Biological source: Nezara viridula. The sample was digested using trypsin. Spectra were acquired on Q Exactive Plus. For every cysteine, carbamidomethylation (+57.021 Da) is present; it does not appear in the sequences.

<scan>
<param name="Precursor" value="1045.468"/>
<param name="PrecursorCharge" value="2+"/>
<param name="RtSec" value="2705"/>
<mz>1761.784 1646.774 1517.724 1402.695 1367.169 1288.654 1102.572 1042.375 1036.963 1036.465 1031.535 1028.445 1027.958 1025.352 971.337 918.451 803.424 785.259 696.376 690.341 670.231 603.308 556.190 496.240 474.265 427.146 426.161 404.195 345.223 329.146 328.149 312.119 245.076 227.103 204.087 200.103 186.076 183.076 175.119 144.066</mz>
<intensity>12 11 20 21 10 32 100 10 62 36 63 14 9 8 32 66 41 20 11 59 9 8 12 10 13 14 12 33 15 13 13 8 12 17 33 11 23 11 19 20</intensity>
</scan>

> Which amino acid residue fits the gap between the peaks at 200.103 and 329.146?
The difference is 129.043, which corresponds to glutamate (E), residue mass 129.043.

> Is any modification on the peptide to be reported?
No modification to report.

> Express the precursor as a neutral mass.
M = (m/z − 1.00728) × 2 = 2088.921 Da.

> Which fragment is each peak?
175.119 y1 +R; 345.223 y3 +AV; 474.265 y4 +E; 603.308 y5 +E; 690.341 y6 +S; 803.424 y7 +I; 918.451 y8 +D; 1031.535 y9 +L; 1102.572 y10 +A; 1288.654 y11 +W; 1402.695 y12 +N; 1517.724 y13 +D; 1646.774 y14 +E; 1761.784 y15 +D; 200.103 b2 +QA; 329.146 b3 +E; 183.076 b2-NH3; 312.119 b3-NH3; 426.161 b4-H2O; 427.146 b4-NH3; 556.190 b5-NH3; 670.231 b6-H2O; 785.259 b7-NH3; 971.337 b8-NH3; 1042.375 b9-NH3; 1036.465 parent-H2O^2; 1036.963 parent-NH3^2; 245.076 internal ED

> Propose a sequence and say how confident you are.
QAEDEDNWALDISEEAVR
P(correct): 0.99